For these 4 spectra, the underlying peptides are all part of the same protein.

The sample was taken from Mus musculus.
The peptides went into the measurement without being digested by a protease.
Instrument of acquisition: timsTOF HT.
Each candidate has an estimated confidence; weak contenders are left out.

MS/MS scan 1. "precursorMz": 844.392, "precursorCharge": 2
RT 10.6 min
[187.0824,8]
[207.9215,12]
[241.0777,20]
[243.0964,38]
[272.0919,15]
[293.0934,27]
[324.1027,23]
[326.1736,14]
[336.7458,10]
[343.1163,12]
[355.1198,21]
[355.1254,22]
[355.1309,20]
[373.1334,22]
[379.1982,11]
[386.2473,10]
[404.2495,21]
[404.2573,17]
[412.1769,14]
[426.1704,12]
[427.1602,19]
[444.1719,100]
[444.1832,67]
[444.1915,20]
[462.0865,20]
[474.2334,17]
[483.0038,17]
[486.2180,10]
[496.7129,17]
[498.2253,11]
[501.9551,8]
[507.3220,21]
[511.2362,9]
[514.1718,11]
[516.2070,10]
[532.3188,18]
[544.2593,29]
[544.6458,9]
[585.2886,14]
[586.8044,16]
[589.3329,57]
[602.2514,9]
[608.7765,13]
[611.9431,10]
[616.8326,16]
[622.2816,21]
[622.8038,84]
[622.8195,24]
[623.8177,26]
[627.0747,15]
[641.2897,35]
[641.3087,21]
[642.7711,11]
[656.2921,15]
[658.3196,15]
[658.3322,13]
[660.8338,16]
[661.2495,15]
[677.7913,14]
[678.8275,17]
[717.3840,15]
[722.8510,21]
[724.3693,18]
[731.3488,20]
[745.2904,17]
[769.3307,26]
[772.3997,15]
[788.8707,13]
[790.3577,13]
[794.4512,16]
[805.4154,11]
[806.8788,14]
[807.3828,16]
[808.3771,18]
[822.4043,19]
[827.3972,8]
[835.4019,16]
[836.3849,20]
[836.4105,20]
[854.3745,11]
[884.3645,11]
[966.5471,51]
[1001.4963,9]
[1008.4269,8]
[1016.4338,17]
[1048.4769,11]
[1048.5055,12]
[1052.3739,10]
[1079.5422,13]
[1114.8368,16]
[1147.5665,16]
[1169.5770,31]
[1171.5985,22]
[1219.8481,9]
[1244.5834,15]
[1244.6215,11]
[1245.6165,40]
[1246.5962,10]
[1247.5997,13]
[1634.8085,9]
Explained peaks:
  404.2495 y4
  532.3188 y5 +Q
  589.3329 y6 +G
  717.3840 y7 +Q
  1048.4769 y10 +EDS
  1147.5665 y11 +V
  1244.6215 y12 +P
  622.8038 y12++
  658.3322 y13++ +A
  373.1334 b4
  444.1719 b5 +A
  769.3307 b8 +PVE
  884.3645 b9 +D
  806.8788 b16++
  386.2473 y4-H2O
  355.1254 b4-H2O
  426.1704 b5-H2O
  622.2816 b7-H2O
  835.4019 p-H2O++
  326.1736 internal PVE
  656.2921 internal PVEDSQ
  807.3828 b16++ iso1
What it could be:
1. EDAGAPVEDSQGQTKVG - 99%

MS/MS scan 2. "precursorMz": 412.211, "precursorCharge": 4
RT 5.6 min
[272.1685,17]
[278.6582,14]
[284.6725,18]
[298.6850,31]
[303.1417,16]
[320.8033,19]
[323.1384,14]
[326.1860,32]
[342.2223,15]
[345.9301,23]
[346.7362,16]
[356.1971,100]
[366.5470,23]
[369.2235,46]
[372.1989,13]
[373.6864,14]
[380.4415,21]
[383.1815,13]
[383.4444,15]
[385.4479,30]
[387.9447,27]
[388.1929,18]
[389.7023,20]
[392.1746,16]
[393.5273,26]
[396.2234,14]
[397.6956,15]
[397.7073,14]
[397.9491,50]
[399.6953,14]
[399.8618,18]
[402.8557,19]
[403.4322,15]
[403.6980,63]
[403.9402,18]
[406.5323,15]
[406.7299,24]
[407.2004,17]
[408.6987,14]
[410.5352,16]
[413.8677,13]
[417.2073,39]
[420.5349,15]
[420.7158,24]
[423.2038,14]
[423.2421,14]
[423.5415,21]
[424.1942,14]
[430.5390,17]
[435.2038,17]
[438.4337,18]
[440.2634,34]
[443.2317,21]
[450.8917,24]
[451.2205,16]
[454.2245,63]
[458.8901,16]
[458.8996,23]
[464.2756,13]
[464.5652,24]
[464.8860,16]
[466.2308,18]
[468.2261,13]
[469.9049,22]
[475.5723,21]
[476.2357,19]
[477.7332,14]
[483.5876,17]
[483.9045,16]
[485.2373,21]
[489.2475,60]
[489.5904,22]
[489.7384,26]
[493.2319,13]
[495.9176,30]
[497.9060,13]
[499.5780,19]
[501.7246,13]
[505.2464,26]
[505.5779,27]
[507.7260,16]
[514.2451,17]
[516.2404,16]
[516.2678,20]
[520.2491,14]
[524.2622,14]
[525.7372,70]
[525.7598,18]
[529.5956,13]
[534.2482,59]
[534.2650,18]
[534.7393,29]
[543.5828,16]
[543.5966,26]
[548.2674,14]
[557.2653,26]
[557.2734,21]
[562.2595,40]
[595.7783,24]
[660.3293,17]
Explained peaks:
  272.1685 y2 +RP
  369.2235 y3 +P
  440.2634 y4 +A
  298.6850 y5++ +R
  356.1971 y6++ +D
  420.7158 y7++ +E
  485.2373 y8++ +E
  557.2653 y10++ +GS
  403.6980 b7++
  468.2261 b8++ +E
  525.7372 b9++ +D
  402.8557 b10+++ +R
  458.8901 b12+++ +AP
  423.2421 y4-NH3
  476.2357 y8-H2O++
  520.2491 y9-NH3++
  548.2674 y10-H2O++
  303.1417 b2-NH3
  516.2678 b4-NH3
  660.3293 b6-NH3
What it could be:
1. YRGRGSEEDRAPRP - 99%

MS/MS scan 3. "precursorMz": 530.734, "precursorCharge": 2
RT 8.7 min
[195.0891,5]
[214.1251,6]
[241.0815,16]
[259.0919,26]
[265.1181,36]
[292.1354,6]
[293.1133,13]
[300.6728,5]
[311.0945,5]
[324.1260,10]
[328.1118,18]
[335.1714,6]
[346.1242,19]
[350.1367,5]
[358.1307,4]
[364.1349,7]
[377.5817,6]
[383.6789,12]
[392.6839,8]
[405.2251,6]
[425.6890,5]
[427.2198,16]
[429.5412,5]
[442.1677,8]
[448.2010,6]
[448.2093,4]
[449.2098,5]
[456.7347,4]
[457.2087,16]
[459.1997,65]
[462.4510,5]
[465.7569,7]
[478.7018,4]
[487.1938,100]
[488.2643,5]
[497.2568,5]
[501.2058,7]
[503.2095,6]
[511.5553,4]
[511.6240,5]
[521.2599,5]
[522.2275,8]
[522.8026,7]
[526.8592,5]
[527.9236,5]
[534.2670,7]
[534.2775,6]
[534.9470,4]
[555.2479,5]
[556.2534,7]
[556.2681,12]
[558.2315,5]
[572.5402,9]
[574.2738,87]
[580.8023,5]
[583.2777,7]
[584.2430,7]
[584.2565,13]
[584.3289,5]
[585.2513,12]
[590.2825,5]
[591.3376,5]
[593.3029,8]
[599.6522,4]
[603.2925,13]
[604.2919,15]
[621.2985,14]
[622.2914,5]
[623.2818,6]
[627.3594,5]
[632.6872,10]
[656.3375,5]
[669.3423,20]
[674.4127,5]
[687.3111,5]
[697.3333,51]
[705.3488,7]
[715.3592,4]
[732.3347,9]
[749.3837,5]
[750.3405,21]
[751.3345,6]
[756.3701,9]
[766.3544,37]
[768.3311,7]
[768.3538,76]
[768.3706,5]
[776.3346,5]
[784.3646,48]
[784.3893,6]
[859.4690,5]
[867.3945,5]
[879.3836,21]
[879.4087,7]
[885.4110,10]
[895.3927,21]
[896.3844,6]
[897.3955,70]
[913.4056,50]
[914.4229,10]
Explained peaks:
  364.1349 y3 +SEE
  574.2738 y5 +PL
  768.3538 y7 +GH
  897.3955 y8 +E
  293.1133 b2 +YE
  350.1367 b3 +G
  487.1938 b4 +H
  584.2430 b5 +P
  697.3333 b6 +L
  784.3646 b7 +S
  392.6839 b7++
  913.4056 b8 +E
  457.2087 b8++
  259.0919 y2-H2O
  346.1242 y3-H2O
  556.2681 y5-H2O
  750.3405 y7-H2O
  879.3836 y8-H2O
  766.3544 b7-H2O
  383.6789 b7-H2O++
  895.3927 b8-H2O
  448.2010 b8-H2O++
  265.1181 a2
  459.1997 a4
  556.2534 a5
  756.3701 a7
  885.4110 a8
  522.2275 p-NH3++
  195.0891 internal GH
  405.2251 internal GHPL
  427.2198 internal PLSE
What it could be:
1. YEGHPLSEE - 99%

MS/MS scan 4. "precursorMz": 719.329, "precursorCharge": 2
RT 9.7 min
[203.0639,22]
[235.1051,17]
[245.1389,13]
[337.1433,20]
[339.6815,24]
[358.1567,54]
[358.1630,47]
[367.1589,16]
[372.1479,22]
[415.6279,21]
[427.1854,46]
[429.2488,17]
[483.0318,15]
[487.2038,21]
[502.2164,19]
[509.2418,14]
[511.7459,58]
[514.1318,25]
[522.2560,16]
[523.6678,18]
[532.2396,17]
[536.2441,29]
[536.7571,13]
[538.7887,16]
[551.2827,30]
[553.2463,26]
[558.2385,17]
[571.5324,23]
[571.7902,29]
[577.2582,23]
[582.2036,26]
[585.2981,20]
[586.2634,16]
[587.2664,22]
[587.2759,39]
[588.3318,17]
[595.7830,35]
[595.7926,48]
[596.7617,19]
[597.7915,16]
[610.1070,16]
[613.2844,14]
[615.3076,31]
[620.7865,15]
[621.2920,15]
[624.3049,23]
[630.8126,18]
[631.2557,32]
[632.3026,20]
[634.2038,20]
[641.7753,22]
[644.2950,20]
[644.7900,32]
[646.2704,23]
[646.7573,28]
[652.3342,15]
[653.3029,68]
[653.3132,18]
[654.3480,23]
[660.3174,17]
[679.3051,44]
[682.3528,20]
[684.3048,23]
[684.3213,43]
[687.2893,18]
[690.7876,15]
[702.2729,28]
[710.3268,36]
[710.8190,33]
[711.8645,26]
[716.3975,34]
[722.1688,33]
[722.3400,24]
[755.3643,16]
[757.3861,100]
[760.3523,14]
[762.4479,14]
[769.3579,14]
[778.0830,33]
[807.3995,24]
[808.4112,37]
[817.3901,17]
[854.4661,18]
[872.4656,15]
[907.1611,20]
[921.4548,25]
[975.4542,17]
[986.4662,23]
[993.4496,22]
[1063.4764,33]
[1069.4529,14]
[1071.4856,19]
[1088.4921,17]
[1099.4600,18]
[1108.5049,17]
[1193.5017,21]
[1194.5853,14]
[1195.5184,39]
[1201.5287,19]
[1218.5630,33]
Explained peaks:
  367.1589 y3 +FSN
  679.3051 y6 +PNT
  807.3995 y7 +K
  993.4496 y9 +GE
  1195.5184 y11 +DS
  358.1630 b3 +IED
  502.2164 b5 +SG
  631.2557 b6 +E
  1071.4856 b10
  536.2441 b10++
  1218.5630 b11 +F
  653.3029 b12++ +S
  203.0639 y2-NH3
  975.4542 y9-H2O
  1063.4764 y10-NH3
  532.2396 y10-NH3++
  427.1854 b4-H2O
  1201.5287 b11-NH3
  644.2950 b12-H2O++
  644.7900 b12-NH3++
  710.3268 p-H2O++
  710.8190 p-NH3++
What it could be:
1. IEDSGEKPNTFSN - 99%

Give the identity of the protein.
Secretogranin-1 (Chgb, P16014).

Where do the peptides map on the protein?
EDAGAPVEDSQGQTKVG (102-118), IEDSGEKPNTFSN (187-199), YEGHPLSEE (302-310), YRGRGSEEDRAPRP (360-373).

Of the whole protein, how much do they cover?
53 of its 677 residues (8%).